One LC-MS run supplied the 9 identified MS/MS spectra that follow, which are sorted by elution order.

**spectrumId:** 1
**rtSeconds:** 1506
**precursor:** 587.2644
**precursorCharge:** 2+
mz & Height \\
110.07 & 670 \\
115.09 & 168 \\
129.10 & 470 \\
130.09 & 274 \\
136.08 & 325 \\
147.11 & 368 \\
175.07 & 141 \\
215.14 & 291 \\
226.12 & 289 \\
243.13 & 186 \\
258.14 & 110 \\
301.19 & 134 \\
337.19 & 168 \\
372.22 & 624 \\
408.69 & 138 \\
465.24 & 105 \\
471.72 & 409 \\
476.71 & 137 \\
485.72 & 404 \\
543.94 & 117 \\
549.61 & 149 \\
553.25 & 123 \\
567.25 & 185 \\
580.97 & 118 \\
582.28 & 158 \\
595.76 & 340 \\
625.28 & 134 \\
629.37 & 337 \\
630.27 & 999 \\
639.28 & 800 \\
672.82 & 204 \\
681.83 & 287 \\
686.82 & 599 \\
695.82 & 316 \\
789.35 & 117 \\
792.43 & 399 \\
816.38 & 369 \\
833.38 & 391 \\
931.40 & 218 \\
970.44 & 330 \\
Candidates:
* LEDPDESSPGK (0.90)
Elemental formula: C48H76N12O22
Precursor mass error: -4.7 ppm
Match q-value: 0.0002
Order not shown by the fragments: L1-E2, P4-S8, P9-G10
Peak annotations: 147.11: y1; 301.19: y3; 816.38: y8; 408.69: y8++; 931.40: y9; 243.13: b2; 129.10: y1-H2O; 130.09: y1-NH3; 215.14: a2

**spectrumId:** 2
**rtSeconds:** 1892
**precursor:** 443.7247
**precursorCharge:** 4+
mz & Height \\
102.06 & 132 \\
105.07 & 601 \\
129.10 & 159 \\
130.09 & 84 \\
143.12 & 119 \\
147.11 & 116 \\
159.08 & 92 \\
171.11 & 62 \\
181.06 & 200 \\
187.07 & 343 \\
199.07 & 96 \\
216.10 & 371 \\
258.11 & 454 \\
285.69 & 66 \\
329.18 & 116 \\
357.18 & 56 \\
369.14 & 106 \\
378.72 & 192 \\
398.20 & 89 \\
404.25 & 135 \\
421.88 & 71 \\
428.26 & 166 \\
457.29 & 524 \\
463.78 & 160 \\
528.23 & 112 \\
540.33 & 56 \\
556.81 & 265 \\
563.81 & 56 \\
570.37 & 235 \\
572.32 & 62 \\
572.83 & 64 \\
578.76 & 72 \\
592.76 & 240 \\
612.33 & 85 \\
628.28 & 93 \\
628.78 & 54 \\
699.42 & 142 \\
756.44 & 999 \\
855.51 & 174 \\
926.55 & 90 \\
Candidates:
* RERHSEMEEAIGTVK (0.90)
Elemental formula: C72H122N24O26S
Precursor mass error: +0.8 ppm
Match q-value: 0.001
Order not shown by the fragments: R1-E6, M7-E8, G12-V14
Peak annotations: 147.11: y1; 404.25: y4; 398.20: b6++; 528.23: b8++; 592.76: b9++; 628.28: b10++; 129.10: y1-H2O; 130.09: y1-NH3; 102.06: imm. E

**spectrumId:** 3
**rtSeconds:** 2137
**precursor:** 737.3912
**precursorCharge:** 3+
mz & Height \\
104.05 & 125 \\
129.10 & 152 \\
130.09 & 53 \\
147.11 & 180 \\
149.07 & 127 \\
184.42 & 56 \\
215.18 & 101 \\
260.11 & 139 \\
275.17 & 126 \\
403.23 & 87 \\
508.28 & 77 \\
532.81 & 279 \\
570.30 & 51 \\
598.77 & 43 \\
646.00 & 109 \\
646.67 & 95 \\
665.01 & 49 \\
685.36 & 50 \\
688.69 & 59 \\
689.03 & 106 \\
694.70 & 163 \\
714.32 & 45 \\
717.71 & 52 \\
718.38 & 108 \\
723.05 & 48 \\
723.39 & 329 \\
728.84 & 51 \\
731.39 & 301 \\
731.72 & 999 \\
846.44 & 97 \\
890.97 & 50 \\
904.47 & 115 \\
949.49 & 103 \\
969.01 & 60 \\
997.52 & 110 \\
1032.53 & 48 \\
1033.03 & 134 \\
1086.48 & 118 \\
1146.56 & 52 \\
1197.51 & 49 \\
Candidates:
* RRPGVQRVDEGGWNTVQGAK (0.90)
Elemental formula: C93H152N34O29
Precursor mass error: +2.4 ppm
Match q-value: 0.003
Order not shown by the fragments: P3-D9, E10-V16, G18-A19
Peak annotations: 147.11: y1; 275.17: y3; 403.23: y4; 1146.56: y11; 949.49: y18++; 685.36: y19+++; 532.81: b9++; 904.47: b16++; 1032.53: b19++; 129.10: y1-H2O; 130.09: y1-NH3; 731.39: precursor-H2O+++; 731.72: precursor-NH3+++

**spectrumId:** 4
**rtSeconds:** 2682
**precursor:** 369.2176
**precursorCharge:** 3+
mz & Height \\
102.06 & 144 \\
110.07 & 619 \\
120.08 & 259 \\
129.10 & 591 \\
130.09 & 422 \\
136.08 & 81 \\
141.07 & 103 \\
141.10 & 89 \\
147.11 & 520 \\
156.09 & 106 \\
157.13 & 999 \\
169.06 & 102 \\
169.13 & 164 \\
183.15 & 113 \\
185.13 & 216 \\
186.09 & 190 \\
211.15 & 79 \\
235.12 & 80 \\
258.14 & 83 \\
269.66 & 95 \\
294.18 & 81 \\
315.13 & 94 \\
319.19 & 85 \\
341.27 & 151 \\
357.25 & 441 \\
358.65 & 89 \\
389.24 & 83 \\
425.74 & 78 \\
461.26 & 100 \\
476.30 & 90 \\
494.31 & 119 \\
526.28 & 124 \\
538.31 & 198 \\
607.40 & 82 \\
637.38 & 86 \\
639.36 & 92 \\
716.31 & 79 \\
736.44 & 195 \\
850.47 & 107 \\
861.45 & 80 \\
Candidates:
* ALANELHPIK (0.99)
Elemental formula: C50H84N14O14
Precursor mass error: +1.6 ppm
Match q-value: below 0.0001
Order not shown by the fragments: A1-L2, P8-I9
Peak annotations: 147.11: y1; 357.25: y3; 494.31: y4; 607.40: y5; 736.44: y6; 850.47: y7; 425.74: y7++; 461.26: y8++; 185.13: b2; 129.10: y1-H2O; 130.09: y1-NH3; 476.30: y4-H2O; 157.13: a2; 183.15: int(PI-CO); 186.09: int(AN); 211.15: int(PI); 235.12: int(HP); 315.13: int(ANE); 102.06: imm. E; 110.07: imm. H

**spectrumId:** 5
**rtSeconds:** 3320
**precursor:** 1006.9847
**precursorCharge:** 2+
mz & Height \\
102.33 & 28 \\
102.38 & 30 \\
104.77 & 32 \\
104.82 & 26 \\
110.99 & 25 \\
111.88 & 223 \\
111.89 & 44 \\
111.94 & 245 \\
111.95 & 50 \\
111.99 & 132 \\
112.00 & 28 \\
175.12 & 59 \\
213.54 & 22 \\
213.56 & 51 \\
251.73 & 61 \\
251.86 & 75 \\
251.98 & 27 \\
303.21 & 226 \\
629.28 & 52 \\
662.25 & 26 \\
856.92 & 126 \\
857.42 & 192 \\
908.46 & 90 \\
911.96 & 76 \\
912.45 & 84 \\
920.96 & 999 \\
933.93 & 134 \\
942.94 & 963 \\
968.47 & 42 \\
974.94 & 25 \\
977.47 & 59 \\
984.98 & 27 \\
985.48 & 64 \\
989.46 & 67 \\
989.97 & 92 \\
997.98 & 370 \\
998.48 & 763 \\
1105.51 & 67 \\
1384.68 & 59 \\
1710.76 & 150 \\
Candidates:
* GDYHRYLAEFATGNDRK (0.90)
Elemental formula: C88H129N27O28
Precursor mass error: +2.4 ppm
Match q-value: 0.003
Order not shown by the fragments: G1-D2, Y3-R5, Y6-E9, F10-D15
Peak annotations: 303.21: y2; 908.46: y8; 1384.68: y12; 920.96: y15++; 629.28: b5; 1105.51: b9; 1710.76: b15; 933.93: b16++; 911.96: y15-H2O++; 912.45: y15-NH3++; 997.98: precursor-H2O++; 998.48: precursor-NH3++

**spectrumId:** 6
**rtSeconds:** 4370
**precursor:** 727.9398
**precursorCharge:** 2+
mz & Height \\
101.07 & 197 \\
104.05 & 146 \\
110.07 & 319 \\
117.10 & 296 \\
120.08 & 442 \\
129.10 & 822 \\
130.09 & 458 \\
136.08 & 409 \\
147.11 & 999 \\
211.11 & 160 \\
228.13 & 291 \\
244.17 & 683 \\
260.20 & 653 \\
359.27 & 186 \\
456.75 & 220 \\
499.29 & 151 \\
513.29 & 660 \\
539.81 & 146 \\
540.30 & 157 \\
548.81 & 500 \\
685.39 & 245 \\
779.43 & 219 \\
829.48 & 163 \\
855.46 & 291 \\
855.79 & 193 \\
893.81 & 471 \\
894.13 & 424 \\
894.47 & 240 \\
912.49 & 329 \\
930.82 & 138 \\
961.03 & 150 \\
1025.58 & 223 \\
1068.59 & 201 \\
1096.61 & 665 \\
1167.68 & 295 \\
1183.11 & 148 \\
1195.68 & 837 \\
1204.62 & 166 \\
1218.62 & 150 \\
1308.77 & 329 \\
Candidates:
* GSSLRTPVNLAVLK (0.90)
Elemental formula: C64H115N19O19
Precursor mass error: +2.3 ppm
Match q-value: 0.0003
Order not shown by the fragments: G1-N9
Peak annotations: 147.11: y1; 260.20: y2; 359.27: y3; 912.49: b9; 456.75: b9++; 1025.58: b10; 513.29: b10++; 1096.61: b11; 548.81: b11++; 1195.68: b12; 1308.77: b13; 129.10: y1-H2O; 130.09: y1-NH3; 539.81: b11-H2O++; 540.30: b11-NH3++; 1167.68: a12; 228.13: int(NL)

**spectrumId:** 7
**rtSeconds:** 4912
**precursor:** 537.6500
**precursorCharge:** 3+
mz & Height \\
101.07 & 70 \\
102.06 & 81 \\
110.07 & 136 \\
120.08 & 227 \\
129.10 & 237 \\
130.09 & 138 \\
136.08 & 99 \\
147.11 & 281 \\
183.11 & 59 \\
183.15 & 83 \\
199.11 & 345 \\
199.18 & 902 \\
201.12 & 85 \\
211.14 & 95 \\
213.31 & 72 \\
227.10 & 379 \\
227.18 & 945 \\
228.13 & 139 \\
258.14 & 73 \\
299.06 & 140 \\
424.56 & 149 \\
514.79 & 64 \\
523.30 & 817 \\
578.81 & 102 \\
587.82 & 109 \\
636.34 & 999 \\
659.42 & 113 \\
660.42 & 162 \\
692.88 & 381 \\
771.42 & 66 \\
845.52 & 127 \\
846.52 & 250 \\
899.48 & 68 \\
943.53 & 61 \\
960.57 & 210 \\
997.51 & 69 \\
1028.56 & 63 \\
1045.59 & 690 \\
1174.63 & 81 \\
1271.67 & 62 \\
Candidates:
* ILLPEPSIRSVMQK (0.90)
Elemental formula: C72H127N19O20S
Precursor mass error: +3.5 ppm
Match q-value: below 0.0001
Order not shown by the fragments: P6-Q13
Peak annotations: 147.11: y1; 1045.59: y9; 523.30: y9++; 1174.63: y10; 587.82: y10++; 1271.67: y11; 636.34: y11++; 424.56: y11+++; 692.88: y12++; 227.18: b2; 129.10: y1-H2O; 130.09: y1-NH3; 258.14: y2-NH3; 1028.56: y9-NH3; 514.79: y9-NH3++; 578.81: y10-H2O++; 845.52: b8-H2O; 199.18: a2; 183.11: int(SI-H2O); 183.15: int(LP-CO); 199.11: int(PE-CO); 201.12: int(SI); 211.14: int(LP); 227.10: int(PE); 101.07: imm. Q; 102.06: imm. E

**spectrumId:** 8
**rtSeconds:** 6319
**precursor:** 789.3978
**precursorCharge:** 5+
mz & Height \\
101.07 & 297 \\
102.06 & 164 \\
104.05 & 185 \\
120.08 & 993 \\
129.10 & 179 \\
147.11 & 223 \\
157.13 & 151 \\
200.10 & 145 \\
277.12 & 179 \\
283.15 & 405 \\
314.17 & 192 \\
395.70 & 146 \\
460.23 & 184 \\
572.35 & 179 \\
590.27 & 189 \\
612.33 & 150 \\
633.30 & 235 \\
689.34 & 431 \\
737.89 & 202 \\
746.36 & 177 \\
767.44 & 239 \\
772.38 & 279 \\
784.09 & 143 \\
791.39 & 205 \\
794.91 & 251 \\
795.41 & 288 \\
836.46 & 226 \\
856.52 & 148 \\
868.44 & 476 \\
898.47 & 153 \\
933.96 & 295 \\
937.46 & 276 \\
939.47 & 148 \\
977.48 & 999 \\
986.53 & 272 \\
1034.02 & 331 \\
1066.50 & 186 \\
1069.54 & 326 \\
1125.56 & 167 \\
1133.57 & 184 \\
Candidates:
* SRGMGTVTFEQAIEAVQAISMFNGQFLFDRPMHVK (0.90)
Elemental formula: C175H272N48O50S3
Precursor mass error: +3.7 ppm
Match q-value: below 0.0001
Order not shown by the fragments: S1-T6, Q11-A12, I13-V16, G24-D29, R30-V34
Peak annotations: 147.11: y1; 767.44: y6; 737.89: y12++; 794.91: y13++; 868.44: y14++; 933.96: y15++; 977.48: y16++; 1034.02: y17++; 1069.54: y18++; 1133.57: y19++; 590.27: b6; 689.34: b7; 395.70: b8++; 937.46: b9; 1066.50: b10; 633.30: b12++; 129.10: y1-H2O; 772.38: b8-H2O; 460.23: b9-H2O++; 200.10: int(QA); 277.12: int(FE); 314.17: int(AIE); 101.07: imm. Q; 102.06: imm. E; 104.05: imm. M; 120.08: imm. F; 795.41: y13++ isotope

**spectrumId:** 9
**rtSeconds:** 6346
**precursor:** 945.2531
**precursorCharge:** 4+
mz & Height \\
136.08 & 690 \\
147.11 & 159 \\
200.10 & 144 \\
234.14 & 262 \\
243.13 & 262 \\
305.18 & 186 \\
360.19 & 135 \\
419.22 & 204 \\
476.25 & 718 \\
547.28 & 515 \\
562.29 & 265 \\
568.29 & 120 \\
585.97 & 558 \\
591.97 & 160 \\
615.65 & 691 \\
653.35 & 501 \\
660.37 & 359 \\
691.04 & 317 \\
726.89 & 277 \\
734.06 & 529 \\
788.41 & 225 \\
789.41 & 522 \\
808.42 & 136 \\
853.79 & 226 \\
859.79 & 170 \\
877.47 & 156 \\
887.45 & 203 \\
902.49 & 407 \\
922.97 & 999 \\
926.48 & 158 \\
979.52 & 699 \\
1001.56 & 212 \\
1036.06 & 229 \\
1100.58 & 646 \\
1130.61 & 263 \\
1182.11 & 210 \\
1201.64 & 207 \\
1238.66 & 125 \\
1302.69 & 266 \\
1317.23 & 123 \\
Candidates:
* SRTTSHGRVGATAAVYSAAILEYLTAEVLELAGNASK (0.99)
Elemental formula: C164H269N47O55
Precursor mass error: +3.6 ppm
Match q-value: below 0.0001
Order not shown by the fragments: S1-V15
Peak annotations: 147.11: y1; 234.14: y2; 305.18: y3; 419.22: y4; 476.25: y5; 547.28: y6; 660.37: y7; 789.41: y8; 902.49: y9; 1001.56: y10; 1130.61: y11; 1201.64: y12; 1302.69: y13; 726.89: b15++; 808.42: b16++; 568.29: b17+++; 887.45: b18++; 591.97: b18+++; 922.97: b19++; 615.65: b19+++; 979.52: b20++; 653.35: b20+++; 1036.06: b21++; 691.04: b21+++; 1100.58: b22++; 734.06: b22+++; 1182.11: b23++; 788.41: b23+++; 1238.66: b24++; 859.79: b25+++; 926.48: b27+++; 243.13: int(LE); 136.08: imm. Y

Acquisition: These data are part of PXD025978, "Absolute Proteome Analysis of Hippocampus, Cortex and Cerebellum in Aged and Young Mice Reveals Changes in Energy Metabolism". Species of origin: Mus musculus. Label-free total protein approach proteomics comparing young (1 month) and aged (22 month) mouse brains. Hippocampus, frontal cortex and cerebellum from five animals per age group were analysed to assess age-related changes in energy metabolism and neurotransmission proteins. The sample: strain: C57BL/10J; extract: SDS lysate, MED FASP LysC and trypsin digest. Proteins were proteolysed with trypsin. MS2 spectra: HCD, acquired on Q Exactive HF.